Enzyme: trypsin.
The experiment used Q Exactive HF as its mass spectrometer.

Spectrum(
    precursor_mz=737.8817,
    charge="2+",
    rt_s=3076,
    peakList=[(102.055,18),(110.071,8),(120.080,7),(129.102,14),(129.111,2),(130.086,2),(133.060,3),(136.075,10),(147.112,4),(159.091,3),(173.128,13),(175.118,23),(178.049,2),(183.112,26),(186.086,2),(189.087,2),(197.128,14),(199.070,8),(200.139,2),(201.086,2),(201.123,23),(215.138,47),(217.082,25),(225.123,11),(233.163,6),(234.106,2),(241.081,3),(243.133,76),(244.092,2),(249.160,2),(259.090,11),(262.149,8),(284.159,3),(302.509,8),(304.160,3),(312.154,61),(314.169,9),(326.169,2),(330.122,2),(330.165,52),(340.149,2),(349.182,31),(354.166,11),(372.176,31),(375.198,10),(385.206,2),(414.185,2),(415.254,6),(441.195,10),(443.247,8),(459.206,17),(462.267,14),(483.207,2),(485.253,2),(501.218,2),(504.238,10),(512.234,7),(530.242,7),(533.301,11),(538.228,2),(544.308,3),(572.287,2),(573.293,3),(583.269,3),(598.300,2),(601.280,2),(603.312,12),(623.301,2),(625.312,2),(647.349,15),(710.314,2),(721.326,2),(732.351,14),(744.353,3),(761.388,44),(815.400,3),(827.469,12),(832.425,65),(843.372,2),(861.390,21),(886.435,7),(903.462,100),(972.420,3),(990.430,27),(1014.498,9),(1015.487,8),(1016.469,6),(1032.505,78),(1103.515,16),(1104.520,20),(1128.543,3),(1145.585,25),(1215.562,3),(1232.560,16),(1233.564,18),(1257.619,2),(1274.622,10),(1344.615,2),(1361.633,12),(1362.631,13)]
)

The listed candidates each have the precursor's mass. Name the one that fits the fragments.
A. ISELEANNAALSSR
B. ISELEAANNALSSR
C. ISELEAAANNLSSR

B - ISELEAANNALSSR. b and y ion matches: 15 for A, 17 for B and 15 for C.

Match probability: 0.99
Fragment matches:
- y9, 903.462
- y10, 1032.505
- y8, 832.425
- b3-H2O, 312.154
- b3, 330.165
- y7, 761.388
- y3, 349.182
- b2-H2O, 183.112
- y11, 1145.585
- internal SE, 217.082
- b2, 201.123
- y1, 175.118
- imm(E), 102.055
- internal SELE, 459.206
- y6, 647.349
- y4, 462.267
- a2, 173.128
- y5, 533.301
- y12, 1274.622
- y10-H2O, 1014.498
- internal LEA, 314.169
- b4, 443.247
- y10-NH3, 1015.487
- internal SE-H2O, 199.070
- y2, 262.149
- y9-NH3, 886.435
- a4, 415.254
- y11^2+, 573.293
- y8-NH3, 815.400
- internal AN, 186.086
- internal EA, 201.086
- b6-H2O, 625.312
- b5, 572.287
- internal LEAA, 385.206
- internal SE-CO, 189.087
Apparently also in the isolation window: IEELEEEVEAER, 2+, precursor 737.85. Ions: b2 243.133, y2 304.160, b3 372.176, y3 375.198, y4 504.238, y5 603.312, y6 732.351, y7 861.390, y8 990.430, y9 1103.515, y10 1232.560